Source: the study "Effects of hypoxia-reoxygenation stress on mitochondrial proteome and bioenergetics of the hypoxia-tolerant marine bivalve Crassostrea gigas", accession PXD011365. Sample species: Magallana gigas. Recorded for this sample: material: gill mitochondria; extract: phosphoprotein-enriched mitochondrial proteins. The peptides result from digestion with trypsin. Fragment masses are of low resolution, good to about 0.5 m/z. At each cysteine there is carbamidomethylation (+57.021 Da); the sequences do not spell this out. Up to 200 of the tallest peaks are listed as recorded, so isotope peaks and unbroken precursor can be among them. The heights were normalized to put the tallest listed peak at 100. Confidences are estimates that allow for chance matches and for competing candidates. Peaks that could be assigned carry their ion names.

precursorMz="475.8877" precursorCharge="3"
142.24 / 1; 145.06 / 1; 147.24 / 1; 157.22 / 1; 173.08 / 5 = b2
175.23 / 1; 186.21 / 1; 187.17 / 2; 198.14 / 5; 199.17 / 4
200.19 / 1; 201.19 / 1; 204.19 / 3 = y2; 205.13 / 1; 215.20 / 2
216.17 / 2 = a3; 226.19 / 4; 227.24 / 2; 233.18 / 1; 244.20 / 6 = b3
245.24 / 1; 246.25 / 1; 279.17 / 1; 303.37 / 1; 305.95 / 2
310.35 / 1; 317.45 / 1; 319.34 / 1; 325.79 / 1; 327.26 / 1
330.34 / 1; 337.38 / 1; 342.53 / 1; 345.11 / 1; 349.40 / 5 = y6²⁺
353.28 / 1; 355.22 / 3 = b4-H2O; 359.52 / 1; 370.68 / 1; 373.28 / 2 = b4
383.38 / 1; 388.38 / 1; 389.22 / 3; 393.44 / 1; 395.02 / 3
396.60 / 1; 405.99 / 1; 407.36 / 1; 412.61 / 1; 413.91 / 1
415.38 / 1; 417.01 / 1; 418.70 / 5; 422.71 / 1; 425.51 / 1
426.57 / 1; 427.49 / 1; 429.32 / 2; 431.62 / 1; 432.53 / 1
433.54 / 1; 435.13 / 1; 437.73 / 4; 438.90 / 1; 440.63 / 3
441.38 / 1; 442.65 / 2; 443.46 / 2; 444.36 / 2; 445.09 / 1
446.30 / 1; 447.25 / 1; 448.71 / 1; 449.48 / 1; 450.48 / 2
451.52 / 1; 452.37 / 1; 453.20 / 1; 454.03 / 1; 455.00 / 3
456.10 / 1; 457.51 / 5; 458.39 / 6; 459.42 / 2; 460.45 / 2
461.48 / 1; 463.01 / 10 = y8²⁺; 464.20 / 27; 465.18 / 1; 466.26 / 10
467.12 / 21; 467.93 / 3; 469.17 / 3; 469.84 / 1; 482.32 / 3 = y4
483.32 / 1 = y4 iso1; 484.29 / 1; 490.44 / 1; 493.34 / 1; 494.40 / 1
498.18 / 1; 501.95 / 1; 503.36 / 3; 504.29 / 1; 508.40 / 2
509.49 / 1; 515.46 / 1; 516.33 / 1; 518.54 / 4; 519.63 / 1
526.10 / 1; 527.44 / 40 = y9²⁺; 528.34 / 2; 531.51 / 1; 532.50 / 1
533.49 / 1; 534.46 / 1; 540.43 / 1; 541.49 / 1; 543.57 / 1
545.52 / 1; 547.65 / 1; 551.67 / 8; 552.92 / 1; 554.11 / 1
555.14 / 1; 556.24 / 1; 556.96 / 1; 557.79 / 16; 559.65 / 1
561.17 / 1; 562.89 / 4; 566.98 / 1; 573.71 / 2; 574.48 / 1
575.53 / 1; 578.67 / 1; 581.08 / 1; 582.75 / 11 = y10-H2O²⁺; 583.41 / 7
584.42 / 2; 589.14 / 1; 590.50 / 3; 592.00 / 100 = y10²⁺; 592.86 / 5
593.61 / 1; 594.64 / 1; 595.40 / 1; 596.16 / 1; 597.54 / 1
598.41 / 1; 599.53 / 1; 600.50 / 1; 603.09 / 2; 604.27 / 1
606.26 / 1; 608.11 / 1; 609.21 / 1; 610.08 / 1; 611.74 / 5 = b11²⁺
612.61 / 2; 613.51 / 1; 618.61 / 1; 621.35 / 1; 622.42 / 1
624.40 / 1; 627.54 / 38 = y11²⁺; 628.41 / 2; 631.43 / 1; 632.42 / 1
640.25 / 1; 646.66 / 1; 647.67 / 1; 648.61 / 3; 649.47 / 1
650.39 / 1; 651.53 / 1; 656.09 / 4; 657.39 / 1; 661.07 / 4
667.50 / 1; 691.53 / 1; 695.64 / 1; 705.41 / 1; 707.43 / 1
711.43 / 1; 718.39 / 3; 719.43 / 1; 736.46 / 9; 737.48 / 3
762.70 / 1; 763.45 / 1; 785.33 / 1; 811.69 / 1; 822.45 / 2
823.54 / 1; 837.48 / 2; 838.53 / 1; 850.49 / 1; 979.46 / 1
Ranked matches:
1) DGAEENLSKYDGK [0.99]
Mods: none
Elemental formula: C59H92N16O25
Monoisotopic mass: 1424.6420 Da
Error: -0.5 ppm
Matched intensity: 41%
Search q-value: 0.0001
Order taken from the database: D1-G2, N6-L7, S8-K9, Y10-D11, G12-K13